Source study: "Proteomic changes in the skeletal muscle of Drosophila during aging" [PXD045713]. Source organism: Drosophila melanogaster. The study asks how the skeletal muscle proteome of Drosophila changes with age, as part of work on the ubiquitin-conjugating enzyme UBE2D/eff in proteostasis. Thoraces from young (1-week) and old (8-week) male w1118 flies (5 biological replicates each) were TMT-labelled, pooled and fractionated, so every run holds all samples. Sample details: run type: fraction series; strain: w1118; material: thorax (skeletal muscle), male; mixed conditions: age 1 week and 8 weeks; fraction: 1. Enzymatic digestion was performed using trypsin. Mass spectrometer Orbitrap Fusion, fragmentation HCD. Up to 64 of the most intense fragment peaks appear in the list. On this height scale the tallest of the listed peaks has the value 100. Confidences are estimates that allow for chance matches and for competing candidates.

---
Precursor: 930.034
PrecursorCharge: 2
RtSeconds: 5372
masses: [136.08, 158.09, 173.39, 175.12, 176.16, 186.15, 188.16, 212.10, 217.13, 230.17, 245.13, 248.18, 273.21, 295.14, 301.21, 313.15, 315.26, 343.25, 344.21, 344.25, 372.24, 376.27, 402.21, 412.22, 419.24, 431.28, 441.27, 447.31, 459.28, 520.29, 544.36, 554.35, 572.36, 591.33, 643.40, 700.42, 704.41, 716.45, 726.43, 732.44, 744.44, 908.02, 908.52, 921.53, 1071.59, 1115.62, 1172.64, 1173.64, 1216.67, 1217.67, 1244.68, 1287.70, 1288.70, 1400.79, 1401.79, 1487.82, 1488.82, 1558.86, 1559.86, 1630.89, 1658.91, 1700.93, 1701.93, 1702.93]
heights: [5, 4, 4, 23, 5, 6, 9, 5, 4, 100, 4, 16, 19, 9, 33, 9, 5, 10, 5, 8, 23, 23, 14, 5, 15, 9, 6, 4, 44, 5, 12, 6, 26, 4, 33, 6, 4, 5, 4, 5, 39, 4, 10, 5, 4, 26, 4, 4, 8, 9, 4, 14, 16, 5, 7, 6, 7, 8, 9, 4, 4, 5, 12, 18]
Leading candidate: [TMT6plex]-AASIATPNTVIATPFR
How sure: 0.99
Modifications: a TMT 6/10/11-plex tag on the N-terminus
Molecular formula: C81[13C]4H140N21[15N]O24
Theoretical neutral mass: 1858.0515 Da
Matched intensity: 76%
Bonds covered: 11 of 15
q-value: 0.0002
Stretches of unproven order: P7-V10, P14-F15
Fragment assignments:
m/z 175.12: y1
m/z 419.24: y3
m/z 520.29: y4
m/z 591.33: y5
m/z 704.41: y6
m/z 1115.62: y10
m/z 1216.67: y11
m/z 1287.70: y12
m/z 1400.79: y13
m/z 1487.82: y14
m/z 1558.86: y15
m/z 301.21: b1
m/z 372.24: b2
m/z 459.28: b3
m/z 572.36: b4
m/z 643.40: b5
m/z 744.44: b6
m/z 158.09: y1-NH3
m/z 402.21: y3-NH3
m/z 441.27: b3-H2O
m/z 554.35: b4-H2O
m/z 726.43: b6-H2O
m/z 273.21: a1
m/z 344.25: a2
m/z 431.28: a3
m/z 544.36: a4
m/z 716.45: a6
m/z 212.10: internal-PN
m/z 217.13: internal-PF-CO
m/z 245.13: internal-PF
m/z 295.14: internal-TPN-H2O
m/z 313.15: internal-TPN
m/z 412.22: internal-PNTV
m/z 230.17: whole tag
m/z 1217.67: y11 isotope
m/z 1288.70: y12 isotope
m/z 1401.79: y13 isotope
m/z 1488.82: y14 isotope
m/z 1559.86: y15 isotope